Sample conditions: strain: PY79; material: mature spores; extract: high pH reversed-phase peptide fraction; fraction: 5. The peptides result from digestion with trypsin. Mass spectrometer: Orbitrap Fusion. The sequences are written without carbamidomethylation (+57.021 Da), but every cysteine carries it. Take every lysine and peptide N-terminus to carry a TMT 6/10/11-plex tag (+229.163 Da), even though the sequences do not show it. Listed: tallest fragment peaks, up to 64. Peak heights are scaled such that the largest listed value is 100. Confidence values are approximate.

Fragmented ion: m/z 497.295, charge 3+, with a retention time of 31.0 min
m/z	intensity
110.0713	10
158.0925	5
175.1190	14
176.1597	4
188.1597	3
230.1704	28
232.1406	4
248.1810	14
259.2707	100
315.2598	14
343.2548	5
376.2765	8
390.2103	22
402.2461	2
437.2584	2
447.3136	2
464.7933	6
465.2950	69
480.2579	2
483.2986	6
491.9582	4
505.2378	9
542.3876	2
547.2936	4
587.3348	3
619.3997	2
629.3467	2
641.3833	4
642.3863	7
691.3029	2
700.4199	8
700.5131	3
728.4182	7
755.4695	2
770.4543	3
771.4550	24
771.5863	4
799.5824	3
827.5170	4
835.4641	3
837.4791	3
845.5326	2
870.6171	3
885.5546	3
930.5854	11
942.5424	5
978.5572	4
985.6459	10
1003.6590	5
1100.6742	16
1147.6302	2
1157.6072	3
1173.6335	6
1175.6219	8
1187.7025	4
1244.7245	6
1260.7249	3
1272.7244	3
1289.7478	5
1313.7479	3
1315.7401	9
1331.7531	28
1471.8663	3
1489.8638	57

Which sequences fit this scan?
LKVADN[+0.9840]SGAR
Assignment confidence: almost certain

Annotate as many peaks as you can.
230.1704  intact tag
390.2103  y4
1100.6742  b6
315.2598  a1
175.1190  y1
985.6459  b5
505.2378  y5
1244.7245  b8
343.2548  b1
158.0925  y1-NH3
1187.7025  b7
771.5863  a3
799.5824  b3
700.5131  b2
870.6171  b4
1147.6302  y9
691.3029  y7

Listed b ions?
b1, b2, b3, b4, b5, b6, b7 and b8.

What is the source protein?
Large ribosomal subunit protein uL14 (rplN, P12875), residues 8 to 17.